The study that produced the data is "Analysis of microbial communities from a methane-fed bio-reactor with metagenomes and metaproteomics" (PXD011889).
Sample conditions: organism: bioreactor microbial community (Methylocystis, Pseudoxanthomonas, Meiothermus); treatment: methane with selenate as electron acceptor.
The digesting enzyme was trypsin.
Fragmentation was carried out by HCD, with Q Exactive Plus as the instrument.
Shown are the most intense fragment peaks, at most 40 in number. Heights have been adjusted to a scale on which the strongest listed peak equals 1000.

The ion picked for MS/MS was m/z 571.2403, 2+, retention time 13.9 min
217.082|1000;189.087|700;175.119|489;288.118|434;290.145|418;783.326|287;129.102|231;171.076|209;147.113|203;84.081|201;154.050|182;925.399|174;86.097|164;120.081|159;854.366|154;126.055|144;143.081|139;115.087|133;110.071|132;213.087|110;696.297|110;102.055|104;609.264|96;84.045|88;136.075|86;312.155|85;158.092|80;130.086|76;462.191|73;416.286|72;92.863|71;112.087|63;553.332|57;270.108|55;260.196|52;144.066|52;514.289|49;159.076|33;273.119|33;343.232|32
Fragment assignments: 175.119 -> y1 +R, 290.145 -> y2 +D, 462.191 -> y4 +GD, 609.264 -> y5 +F, 696.297 -> y6 +S, 783.326 -> y7 +S, 854.366 -> y8 +A, 925.399 -> y9 +A, 217.082 -> b2 +SE, 288.118 -> b3 +A, 158.092 -> y1-17, 273.119 -> y2-17, 270.108 -> b3-18, 189.087 -> a2, 115.087 -> AA-28 internal, 143.081 -> AA internal, 159.076 -> AS internal, 84.045 -> immonium E-18, 102.055 -> immonium E, 112.087 -> immonium R-17, 120.081 -> immonium F
Best match: SEAASSFGDDR 0.99
Elemental formula: C45H68N14O21; Mass error: -2.0 ppm; Explained intensity: 69%; Backbone bonds with an ion: 8 of 10; Order not shown by the fragments: S1-E2, G8-D9